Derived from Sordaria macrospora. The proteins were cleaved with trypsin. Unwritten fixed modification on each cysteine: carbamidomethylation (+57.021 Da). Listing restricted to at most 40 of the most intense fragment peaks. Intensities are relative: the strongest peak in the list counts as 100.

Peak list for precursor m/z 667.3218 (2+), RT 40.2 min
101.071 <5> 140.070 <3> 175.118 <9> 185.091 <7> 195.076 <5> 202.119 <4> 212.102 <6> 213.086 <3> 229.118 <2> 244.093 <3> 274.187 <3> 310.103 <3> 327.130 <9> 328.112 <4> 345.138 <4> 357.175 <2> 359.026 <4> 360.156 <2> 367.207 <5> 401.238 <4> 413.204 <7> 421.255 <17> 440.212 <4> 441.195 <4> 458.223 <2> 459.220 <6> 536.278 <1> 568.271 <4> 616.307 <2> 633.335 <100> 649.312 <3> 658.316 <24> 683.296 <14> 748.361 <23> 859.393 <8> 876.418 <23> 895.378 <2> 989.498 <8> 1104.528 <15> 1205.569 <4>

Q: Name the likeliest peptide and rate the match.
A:
1) QTDLQDPDFVR: very strong

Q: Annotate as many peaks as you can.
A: 101.07: a1, 175.12: y1, 202.12: a2, 212.10: b2-H2O, 213.09: b2-NH3, 229.12: int(DL), 244.09: int(QD), 274.19: y2, 327.13: b3-H2O, 328.11: b3-NH3, 345.14: b3, 357.18: int(DLQ), 360.16: int(PDF), 421.26: y3, 440.21: b4-H2O, 441.20: b4-NH3, 458.22: b4, 459.22: int(PDFV), 536.28: y4, 568.27: b5-H2O, 616.31: y5-NH3, 633.34: y5, 658.32: precursor-H2O++, 683.30: b6-H2O, 748.36: y6, 859.39: y7-NH3, 876.42: y7, 895.38: b8-H2O, 989.50: y8, 1104.53: y9, 1205.57: y10

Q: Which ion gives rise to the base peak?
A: Peak at m/z 633.335, assigned y5: the last 5 residues (PDFVR), charge 1+.